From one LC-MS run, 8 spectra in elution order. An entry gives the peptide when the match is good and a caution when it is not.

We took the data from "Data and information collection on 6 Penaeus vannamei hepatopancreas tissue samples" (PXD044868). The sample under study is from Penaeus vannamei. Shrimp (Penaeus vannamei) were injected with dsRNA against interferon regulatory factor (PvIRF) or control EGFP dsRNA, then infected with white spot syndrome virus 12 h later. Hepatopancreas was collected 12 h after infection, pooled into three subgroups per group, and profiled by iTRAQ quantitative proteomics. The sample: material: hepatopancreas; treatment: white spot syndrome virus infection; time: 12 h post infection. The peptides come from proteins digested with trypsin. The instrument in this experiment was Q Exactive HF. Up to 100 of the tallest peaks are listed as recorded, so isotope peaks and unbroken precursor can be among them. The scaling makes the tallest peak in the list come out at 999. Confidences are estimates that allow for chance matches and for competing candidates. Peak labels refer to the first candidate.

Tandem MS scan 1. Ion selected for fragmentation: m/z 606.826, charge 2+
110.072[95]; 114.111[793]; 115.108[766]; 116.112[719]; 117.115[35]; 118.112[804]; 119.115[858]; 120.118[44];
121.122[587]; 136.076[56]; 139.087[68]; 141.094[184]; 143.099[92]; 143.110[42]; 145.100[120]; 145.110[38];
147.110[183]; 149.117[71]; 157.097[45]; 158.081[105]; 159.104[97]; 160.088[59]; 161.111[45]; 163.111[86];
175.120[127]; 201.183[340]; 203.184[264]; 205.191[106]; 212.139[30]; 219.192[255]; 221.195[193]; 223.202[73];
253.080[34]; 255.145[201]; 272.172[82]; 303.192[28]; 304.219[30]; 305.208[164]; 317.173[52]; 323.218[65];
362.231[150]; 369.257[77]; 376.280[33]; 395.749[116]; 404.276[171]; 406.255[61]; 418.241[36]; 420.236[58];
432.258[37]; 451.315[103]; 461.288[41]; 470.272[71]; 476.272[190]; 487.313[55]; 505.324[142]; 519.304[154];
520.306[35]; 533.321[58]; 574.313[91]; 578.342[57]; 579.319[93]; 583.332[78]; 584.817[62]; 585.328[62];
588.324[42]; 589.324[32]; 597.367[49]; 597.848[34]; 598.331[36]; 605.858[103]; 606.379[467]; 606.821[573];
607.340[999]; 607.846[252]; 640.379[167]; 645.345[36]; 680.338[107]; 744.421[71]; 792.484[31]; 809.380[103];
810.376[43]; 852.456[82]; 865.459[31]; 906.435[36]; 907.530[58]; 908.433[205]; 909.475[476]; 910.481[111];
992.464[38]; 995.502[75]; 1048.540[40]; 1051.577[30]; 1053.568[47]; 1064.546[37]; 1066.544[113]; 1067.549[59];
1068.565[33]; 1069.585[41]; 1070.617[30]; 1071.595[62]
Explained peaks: 175.120 y1 +R, 272.172 y2 +P, 680.338 y6, 809.380 y7 +E, 404.276 b1 +[iTRAQ8plex]-V, 533.321 b2 +E, 255.145 y2-NH3, 376.280 a1, 505.324 a2, 136.076 imm(Y), 114.111 tag reporter, 115.108 tag reporter, 116.112 tag reporter, 117.115 tag reporter, 118.112 tag reporter, 119.115 tag reporter, 120.118 tag reporter, 121.122 tag reporter, 810.376 y7 M+1
Plausible peptides:
  [iTRAQ8plex]-VEGYSTPR - 99%
Modified residues: an iTRAQ 8-plex tag on the N-terminus
Explained intensity: 39%
Measured neutral mass: 1211.637 Da
Peptide ends: one end was not made by the enzyme
Order taken from the database: G3-T6

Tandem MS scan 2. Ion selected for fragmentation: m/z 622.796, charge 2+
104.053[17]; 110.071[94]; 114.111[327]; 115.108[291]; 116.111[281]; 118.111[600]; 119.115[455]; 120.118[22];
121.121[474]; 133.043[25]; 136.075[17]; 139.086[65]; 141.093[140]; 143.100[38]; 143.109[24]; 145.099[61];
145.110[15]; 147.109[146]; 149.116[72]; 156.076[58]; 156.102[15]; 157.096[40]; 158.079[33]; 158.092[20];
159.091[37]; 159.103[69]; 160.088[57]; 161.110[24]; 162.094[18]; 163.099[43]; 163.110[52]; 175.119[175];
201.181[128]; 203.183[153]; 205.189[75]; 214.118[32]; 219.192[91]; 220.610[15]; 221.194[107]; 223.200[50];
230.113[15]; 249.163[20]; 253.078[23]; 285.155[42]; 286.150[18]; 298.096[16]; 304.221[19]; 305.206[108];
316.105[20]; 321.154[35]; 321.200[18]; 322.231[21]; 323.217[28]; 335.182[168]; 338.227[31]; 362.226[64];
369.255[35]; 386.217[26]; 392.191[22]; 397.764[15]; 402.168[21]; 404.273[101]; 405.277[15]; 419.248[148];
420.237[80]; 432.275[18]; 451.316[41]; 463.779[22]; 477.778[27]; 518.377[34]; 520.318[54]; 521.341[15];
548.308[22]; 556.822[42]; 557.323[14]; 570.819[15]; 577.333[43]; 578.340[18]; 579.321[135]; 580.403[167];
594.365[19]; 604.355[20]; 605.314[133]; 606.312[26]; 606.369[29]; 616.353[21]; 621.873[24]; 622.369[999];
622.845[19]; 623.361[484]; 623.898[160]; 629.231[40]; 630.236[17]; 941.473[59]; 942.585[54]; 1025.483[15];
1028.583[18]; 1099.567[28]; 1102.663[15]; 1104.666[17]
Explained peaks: nothing assigned
Plausible peptides: unknown
Measured neutral mass: 1243.577 Da

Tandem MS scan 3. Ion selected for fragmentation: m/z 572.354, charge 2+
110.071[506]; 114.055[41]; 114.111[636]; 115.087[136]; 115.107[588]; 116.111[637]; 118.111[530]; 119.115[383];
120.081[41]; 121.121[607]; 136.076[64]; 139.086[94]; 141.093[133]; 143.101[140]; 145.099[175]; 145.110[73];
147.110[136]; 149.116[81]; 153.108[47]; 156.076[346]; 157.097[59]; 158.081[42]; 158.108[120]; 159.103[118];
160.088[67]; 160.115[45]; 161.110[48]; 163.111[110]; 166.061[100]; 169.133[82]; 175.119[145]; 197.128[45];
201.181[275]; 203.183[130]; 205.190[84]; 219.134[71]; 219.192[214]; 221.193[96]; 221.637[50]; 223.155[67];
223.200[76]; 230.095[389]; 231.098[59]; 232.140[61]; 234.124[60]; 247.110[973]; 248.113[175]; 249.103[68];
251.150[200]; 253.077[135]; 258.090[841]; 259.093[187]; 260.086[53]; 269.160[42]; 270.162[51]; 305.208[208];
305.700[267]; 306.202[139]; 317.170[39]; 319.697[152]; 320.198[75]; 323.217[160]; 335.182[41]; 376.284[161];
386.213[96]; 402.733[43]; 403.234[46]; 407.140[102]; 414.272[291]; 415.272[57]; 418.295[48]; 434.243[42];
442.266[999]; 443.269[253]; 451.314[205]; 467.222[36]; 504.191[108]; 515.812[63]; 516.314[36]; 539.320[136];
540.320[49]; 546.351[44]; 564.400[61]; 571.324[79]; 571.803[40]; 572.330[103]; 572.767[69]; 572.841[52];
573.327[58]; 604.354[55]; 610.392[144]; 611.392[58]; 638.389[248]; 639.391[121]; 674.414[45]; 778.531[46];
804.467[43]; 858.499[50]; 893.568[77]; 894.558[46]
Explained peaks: 451.314 y1 +K[iTRAQ8plex], 564.400 y2 +L, 778.531 y4 +TL, 515.812 y6++ +HD, 251.150 b2 +LH, 467.222 b4 +DT, 223.155 a2, 110.071 imm(H), 114.111 tag reporter, 115.107 tag reporter, 116.111 tag reporter, 118.111 tag reporter, 119.115 tag reporter, 121.121 tag reporter, 516.314 y6++ M+1
Plausible peptides:
  LHDTLLK[iTRAQ8plex] - 75%
Measured neutral mass: 1142.693 Da

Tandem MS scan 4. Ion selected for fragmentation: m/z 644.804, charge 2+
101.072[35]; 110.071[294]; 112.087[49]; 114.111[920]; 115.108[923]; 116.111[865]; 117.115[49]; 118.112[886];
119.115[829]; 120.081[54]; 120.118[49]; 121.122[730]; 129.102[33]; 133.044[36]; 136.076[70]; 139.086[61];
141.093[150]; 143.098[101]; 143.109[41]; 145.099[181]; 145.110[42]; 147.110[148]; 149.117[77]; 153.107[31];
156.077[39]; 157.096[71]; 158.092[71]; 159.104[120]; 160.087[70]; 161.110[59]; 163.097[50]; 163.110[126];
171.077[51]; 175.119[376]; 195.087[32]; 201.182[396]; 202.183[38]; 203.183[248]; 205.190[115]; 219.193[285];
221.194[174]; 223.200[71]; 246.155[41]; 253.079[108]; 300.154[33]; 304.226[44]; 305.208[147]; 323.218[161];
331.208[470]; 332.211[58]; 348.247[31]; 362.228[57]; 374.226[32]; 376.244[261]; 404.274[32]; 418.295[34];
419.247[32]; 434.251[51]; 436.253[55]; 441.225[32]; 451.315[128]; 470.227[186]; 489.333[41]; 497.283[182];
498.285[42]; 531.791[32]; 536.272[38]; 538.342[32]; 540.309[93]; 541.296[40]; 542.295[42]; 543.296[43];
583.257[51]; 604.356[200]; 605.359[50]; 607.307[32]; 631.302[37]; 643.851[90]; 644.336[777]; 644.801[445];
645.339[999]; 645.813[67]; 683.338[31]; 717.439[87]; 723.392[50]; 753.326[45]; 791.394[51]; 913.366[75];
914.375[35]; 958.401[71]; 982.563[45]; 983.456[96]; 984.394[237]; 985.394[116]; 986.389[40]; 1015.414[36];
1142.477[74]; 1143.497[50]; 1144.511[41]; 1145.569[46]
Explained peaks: 175.119 y1 +R, 331.208 y3 +GV, 753.326 y6 +FC[Carbamidomethyl]D, 913.366 y7 +C[Carbamidomethyl], 376.244 b1 +[iTRAQ8plex]-A, 536.272 b2 +C[Carbamidomethyl], 683.338 b3 +F, 958.401 b5 +C[Carbamidomethyl]D, 1015.414 b6 +G, 158.092 y1-NH3, 348.247 a1, 644.801 precursor++, 112.087 imm(R-NH3), 305.208 tag ion, 114.111 tag reporter, 115.108 tag reporter, 116.111 tag reporter, 117.115 tag reporter, 118.112 tag reporter, 119.115 tag reporter, 120.118 tag reporter, 121.122 tag reporter, 332.211 y3 M+1, 914.375 y7 M+1
Plausible peptides:
  [iTRAQ8plex]-AC[Carbamidomethyl]FC[Carbamidomethyl]DGVR - 98%
Modified residues: an iTRAQ 8-plex tag on the N-terminus, carbamidomethylation on C2 and carbamidomethylation on C4
Explained intensity: 48%
Measured neutral mass: 1287.593 Da
Peptide ends: one end was not made by the enzyme
Order taken from the database: C4-D5

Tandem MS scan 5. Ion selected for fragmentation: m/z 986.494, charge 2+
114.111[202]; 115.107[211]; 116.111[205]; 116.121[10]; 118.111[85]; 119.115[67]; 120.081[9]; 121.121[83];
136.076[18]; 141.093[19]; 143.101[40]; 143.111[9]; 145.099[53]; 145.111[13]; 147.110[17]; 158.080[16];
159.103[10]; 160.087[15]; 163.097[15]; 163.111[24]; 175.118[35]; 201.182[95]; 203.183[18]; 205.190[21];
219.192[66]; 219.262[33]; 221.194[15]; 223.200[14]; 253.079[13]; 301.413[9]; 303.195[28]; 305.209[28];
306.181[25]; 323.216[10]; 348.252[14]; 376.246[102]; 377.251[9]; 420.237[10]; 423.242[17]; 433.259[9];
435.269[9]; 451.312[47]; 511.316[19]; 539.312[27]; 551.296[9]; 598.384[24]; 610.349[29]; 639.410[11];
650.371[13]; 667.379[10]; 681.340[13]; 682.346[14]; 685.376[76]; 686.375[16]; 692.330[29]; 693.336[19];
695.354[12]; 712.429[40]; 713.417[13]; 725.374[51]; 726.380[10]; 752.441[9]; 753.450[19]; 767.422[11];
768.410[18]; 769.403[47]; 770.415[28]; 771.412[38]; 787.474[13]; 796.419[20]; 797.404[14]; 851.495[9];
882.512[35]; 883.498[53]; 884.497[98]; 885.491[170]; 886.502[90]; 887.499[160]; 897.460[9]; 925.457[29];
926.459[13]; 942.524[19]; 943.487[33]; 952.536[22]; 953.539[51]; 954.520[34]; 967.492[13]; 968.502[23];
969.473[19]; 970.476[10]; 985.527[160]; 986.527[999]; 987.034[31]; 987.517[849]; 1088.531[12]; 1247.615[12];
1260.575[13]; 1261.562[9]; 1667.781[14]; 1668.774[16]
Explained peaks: 451.312 y1 +K[iTRAQ8plex], 598.384 y2 +F, 712.429 y3 +N, 1247.615 y8, 376.246 b1 +[iTRAQ8plex]-A, 539.312 b2 +Y, 610.349 b3 +A, 725.374 b4 +N[Deamidated], 796.419 b5 +A, 925.457 b6 +E, 1088.531 b7 +Y, 1260.575 b9 +GN[Deamidated], 348.252 a1, 511.316 a2, 897.460 a6, 136.076 imm(Y), 305.209 tag ion, 114.111 tag reporter, 115.107 tag reporter, 116.111 tag reporter, 116.121 tag reporter, 118.111 tag reporter, 119.115 tag reporter, 121.121 tag reporter, 377.251 b1 M+1, 726.380 b4 M+1, 926.459 b6 M+1
Plausible peptides:
  [iTRAQ8plex]-AYAN[Deamidated]AEYGN[Deamidated]NFK[iTRAQ8plex] - 95%
Modified residues: an iTRAQ 8-plex tag on the N-terminus, deamidation on N4, deamidation on N9 and an iTRAQ 8-plex tag on K12
Explained intensity: 26%
Measured neutral mass: 1970.973 Da
Order taken from the database: G8-N9

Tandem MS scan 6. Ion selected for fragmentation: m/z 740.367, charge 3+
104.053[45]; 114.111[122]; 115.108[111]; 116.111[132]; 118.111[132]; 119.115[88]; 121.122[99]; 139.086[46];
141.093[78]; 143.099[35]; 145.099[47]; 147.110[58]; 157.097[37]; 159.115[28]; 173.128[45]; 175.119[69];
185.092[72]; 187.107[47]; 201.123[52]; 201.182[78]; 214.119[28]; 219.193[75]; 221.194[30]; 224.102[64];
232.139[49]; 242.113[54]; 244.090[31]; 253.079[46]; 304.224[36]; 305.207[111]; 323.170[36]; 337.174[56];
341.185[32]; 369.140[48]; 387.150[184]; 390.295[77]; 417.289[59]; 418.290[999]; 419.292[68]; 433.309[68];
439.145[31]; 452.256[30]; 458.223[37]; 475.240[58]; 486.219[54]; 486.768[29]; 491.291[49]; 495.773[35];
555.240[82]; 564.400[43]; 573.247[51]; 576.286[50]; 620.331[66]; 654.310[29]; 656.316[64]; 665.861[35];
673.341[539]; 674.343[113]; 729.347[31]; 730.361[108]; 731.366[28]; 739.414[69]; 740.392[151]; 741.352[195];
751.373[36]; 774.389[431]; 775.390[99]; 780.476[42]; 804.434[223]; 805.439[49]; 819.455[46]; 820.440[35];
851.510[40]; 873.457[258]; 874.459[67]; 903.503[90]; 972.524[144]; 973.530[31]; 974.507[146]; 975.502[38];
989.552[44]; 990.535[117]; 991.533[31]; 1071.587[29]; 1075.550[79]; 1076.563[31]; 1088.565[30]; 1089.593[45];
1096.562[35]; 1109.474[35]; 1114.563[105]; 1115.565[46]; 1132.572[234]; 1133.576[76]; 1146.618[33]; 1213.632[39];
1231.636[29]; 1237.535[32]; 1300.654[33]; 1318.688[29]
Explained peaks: 564.400 y2 +K[iTRAQ8plex]L, 780.476 y4 +TD, 851.510 y5 +A, 491.291 b1 +[iTRAQ8plex]-W, 620.331 b2 +E, 751.373 b3 +M, 1109.474 b6 +NED, 1237.535 b7 +Q, 104.053 imm(M), 114.111 tag reporter, 115.108 tag reporter, 116.111 tag reporter, 118.111 tag reporter, 119.115 tag reporter, 121.122 tag reporter
Plausible peptides:
  [iTRAQ8plex]-WEMNEDQMATDK[iTRAQ8plex]L - 90%
Modified residues: an iTRAQ 8-plex tag on the N-terminus and an iTRAQ 8-plex tag on K12
Explained intensity: 13%
Measured neutral mass: 2218.079 Da
Peptide ends: one end was not made by the enzyme
Order taken from the database: N4-D6, T10-D11, K12-L13

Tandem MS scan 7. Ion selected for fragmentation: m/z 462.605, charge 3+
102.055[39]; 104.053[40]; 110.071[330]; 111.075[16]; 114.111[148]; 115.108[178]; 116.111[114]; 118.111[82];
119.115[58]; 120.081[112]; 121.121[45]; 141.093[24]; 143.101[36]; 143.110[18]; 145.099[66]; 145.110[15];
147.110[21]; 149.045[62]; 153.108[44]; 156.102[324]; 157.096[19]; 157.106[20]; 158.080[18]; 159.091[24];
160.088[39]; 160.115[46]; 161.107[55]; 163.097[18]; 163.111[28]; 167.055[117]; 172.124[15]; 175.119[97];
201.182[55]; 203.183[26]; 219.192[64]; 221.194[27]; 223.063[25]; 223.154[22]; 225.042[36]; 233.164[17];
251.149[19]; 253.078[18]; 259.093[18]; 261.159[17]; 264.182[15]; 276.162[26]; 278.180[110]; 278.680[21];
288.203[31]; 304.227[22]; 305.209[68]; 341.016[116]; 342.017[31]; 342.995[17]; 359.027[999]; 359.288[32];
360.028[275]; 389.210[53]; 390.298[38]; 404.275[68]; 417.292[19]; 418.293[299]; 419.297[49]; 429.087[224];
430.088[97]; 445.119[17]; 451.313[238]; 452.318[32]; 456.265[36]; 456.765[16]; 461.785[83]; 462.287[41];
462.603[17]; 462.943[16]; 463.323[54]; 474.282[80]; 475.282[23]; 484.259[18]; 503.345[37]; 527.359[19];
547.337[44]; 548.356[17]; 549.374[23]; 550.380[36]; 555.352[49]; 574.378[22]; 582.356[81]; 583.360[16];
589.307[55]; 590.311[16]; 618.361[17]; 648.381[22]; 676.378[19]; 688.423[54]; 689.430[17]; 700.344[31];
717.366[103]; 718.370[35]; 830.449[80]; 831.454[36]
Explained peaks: 175.119 y1 +R, 288.203 y2 +I, 474.282 y3 +W, 589.307 y4 +D, 717.366 y5 +Q, 830.449 y6 +L, 484.259 y7++ +H, 418.293 b1 +[iTRAQ8plex]-L, 555.352 b2 +H, 278.180 b2++, 456.265 b5++ +LQD, 157.106 y1-H2O, 700.344 y5-NH3, 390.298 a1, 527.359 a2, 110.071 imm(H), 159.091 imm(W), 114.111 tag reporter, 115.108 tag reporter, 116.111 tag reporter, 118.111 tag reporter, 119.115 tag reporter, 121.121 tag reporter, 111.075 imm(H) M+1, 278.680 b2++ M+1, 419.297 b1 M+1, 456.765 b5++ M+1, 475.282 y3 M+1, 590.311 y4 M+1, 718.370 y5 M+1, 831.454 y6 M+1
Plausible peptides:
  [iTRAQ8plex]-LHLQDWIR isolated at M+1 - 99%
Modified residues: an iTRAQ 8-plex tag on the N-terminus
Explained intensity: 34%
Measured neutral mass: 1384.793 Da (M+1 peak)
Order taken from the database: none

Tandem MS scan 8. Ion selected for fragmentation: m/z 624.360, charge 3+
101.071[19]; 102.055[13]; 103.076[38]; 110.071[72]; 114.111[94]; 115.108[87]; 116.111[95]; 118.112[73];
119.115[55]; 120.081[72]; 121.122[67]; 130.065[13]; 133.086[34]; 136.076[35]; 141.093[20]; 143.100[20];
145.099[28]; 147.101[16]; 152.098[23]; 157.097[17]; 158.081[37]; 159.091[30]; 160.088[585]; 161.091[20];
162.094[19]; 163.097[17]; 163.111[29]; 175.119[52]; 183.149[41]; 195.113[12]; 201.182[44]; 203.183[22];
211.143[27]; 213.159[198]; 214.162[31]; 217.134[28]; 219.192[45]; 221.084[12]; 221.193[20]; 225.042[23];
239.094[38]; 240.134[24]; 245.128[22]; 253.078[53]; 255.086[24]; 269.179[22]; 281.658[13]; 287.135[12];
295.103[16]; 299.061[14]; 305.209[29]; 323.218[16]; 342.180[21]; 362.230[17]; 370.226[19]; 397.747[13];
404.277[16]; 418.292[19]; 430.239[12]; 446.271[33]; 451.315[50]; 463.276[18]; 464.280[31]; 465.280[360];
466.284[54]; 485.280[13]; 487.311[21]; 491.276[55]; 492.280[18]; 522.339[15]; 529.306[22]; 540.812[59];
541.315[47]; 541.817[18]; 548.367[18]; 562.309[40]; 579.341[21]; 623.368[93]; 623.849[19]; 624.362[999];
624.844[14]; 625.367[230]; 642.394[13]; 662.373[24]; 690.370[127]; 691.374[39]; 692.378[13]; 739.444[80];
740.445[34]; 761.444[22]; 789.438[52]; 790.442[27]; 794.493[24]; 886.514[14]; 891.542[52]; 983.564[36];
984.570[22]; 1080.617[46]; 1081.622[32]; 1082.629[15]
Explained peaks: 175.119 y1 +R, 430.239 y4 +ASP, 529.306 y5 +V, 642.394 y6 +L, 739.444 y7 +P, 370.226 y7++, 886.514 y8 +F, 983.564 y9 +P, 1080.617 y10 +P, 540.812 y10++, 362.230 b1 +[iTRAQ8plex]-G, 491.276 b2 +E, 562.309 b3 +A, 690.370 b4 +Q, 789.438 b5 +V, 342.180 y3-NH3, 463.276 a2, 662.373 a4, 761.444 a5, 625.367 PFPLVA internal, 101.071 imm(Q), 102.055 imm(E), 114.111 tag reporter, 115.108 tag reporter, 116.111 tag reporter, 118.112 tag reporter, 119.115 tag reporter, 121.122 tag reporter, 492.280 b2 M+1, 541.315 y10++ M+1, 541.817 y10++ M+2, 691.374 b4 M+1, 692.378 b4 M+2, 740.445 y7 M+1, 790.442 b5 M+1, 984.570 y9 M+1, 1081.622 y10 M+1, 1082.629 y10 M+2
Plausible peptides:
  [iTRAQ8plex]-GEAQVPPFPLVASPR isolated at M+2 - 99%
Modified residues: an iTRAQ 8-plex tag on the N-terminus
Explained intensity: 31%
Measured neutral mass: 1870.058 Da (M+2 peak)
Order taken from the database: A12-P14